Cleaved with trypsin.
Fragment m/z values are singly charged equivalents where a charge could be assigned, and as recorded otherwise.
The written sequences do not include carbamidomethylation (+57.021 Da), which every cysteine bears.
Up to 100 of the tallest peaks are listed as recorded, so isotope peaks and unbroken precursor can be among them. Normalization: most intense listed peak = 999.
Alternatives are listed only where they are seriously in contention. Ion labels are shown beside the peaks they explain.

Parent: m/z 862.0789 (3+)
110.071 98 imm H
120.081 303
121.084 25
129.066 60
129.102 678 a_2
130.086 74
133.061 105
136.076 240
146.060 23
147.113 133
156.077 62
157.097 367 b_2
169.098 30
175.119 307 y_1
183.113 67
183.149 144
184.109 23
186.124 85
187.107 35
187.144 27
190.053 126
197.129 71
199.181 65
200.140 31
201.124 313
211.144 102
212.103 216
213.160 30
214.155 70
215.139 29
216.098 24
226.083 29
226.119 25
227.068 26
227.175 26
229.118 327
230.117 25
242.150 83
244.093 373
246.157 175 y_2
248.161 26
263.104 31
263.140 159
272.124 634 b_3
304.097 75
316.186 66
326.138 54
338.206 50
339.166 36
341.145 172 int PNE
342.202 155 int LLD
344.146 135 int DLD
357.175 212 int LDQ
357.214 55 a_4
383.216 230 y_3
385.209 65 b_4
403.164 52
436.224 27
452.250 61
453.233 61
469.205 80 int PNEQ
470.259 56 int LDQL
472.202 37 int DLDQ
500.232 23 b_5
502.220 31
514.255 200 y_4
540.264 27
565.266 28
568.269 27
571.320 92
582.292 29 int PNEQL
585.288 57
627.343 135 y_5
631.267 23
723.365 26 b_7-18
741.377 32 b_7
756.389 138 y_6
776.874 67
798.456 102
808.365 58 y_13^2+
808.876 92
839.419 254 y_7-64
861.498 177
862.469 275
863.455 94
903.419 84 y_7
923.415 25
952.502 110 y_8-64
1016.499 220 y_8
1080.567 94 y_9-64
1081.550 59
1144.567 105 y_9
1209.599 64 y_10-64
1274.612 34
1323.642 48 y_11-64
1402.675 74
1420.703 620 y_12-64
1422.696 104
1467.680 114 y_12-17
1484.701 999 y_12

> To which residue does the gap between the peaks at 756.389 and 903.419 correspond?
The residue mass of methionine (M) with oxidation is 147.035, which matches the gap of 147.030.

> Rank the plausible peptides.
1) GVDLDQLLDMPNEQLM[Oxidation]ELMHAR - 99%

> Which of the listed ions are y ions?
y1, y2, y3, y4, y5, y6, y7, y8, y9, y12 and y13.

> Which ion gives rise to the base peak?
The ion at m/z 1484.701 is y_12, corresponding to the last 12 residues (PNEQLMELMHAR), charge 1+.

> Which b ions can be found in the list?
b2, b3, b4, b5 and b7.